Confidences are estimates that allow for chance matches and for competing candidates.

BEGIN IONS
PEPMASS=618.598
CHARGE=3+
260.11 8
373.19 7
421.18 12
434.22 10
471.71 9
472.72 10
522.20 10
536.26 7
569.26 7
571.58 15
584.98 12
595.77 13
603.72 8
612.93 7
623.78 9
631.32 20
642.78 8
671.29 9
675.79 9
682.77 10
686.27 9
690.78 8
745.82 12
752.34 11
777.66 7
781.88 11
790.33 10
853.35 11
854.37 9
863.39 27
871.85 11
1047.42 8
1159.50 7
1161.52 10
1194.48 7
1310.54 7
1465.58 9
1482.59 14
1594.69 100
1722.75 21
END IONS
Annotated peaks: 421.18: y3, 631.32: y5, 595.77: y9++, 675.79: y10++, 1594.69: y12, 1722.75: y13, 260.11: b2, 373.19: b3, 853.35: y13-NH3++, 603.72: b9-NH3++, 612.93: parent-NH3+++
Interpretation: MQIMC(+57.02)C(+57.02)RNEPLC(+57.02)NK
Posterior probability: 0.99
Mods: carbamidomethylation on C5, carbamidomethylation on C6 and carbamidomethylation on C12 | Formula: C72H124N24O23S5 | Explained intensity: 42% | Cleavages seen: 7 of 13 | Protein match: Acrosomal protein SP-10 (Acrv1, P50289) | Position in protein: 247-260 | Organism: Mus musculus | Precursor neutral mass: 1852.772 Da

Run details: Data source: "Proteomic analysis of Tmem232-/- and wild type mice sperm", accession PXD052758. The sample is from Mus musculus. Digested with trypsin. The instrument in this experiment was timsTOF Pro. Peaks come from MaxQuant's processed lists, in which most multiply charged fragments are given as 1+.